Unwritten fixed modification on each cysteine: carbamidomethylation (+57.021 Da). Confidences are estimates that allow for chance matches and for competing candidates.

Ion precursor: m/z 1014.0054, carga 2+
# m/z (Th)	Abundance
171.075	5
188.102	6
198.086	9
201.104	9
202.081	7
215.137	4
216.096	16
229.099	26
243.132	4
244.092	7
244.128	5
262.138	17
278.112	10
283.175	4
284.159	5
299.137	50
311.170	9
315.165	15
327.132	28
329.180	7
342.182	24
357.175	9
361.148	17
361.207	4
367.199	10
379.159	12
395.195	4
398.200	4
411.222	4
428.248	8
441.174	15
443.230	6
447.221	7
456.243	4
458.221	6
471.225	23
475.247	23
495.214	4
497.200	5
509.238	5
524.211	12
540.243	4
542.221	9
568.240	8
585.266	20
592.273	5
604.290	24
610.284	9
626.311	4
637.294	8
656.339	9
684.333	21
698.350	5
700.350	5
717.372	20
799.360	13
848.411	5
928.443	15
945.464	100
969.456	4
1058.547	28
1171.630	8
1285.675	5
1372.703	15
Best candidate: YYNTLSNLLPMIENVDK
Est. probability: 0.99
PTMs: none | Error: -5.9 ppm | Explained intensity: 85% | Cleavages seen: 14 of 16 | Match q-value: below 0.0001 | Source protein: Zeta toxin domain-containing protein (Fjoh_4476, A5FBE6) | Position in protein: 187-203 | Protein's organism: Flavobacterium johnsoniae
Labelled peaks: 262.138 -> y2 +DK; 361.207 -> y3 +V; 475.247 -> y4 +N; 604.290 -> y5 +E; 717.372 -> y6 +I; 848.411 -> y7 +M; 945.464 -> y8 +P; 1058.547 -> y9 +L; 1171.630 -> y10 +L; 1285.675 -> y11 +N; 1372.703 -> y12 +S; 327.132 -> b2 +YY; 441.174 -> b3 +N; 542.221 -> b4 +T; 969.456 -> b8; 244.128 -> y2-H2O; 458.221 -> y4-NH3; 700.350 -> y6-NH3; 928.443 -> y8-NH3; 524.211 -> b4-H2O; 637.294 -> b5-H2O; 299.137 -> a2; 188.102 -> internal NT-CO; 198.086 -> internal NT-H2O; 201.104 -> internal PM-CO; 202.081 -> internal SN; 215.137 -> internal TL; 216.096 -> internal NT; 229.099 -> internal PM; 243.132 -> internal IE; 244.092 -> internal EN; 278.112 -> internal YN; 311.170 -> internal NTL-H2O; 315.165 -> internal LSN; 329.180 -> internal NTL; 342.182 -> internal LPM; 357.175 -> internal IEN; 361.148 -> internal YNT-H2O; 379.159 -> internal YNT; 428.248 -> internal LSNL; 456.243 -> internal IENV; 471.225 -> internal PMIE; 585.266 -> internal PMIEN; 684.333 -> internal PMIENV

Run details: Sample organism: Flavobacterium johnsoniae UW101. For digestion, trypsin was used. Instrument: Orbitrap Fusion Lumos.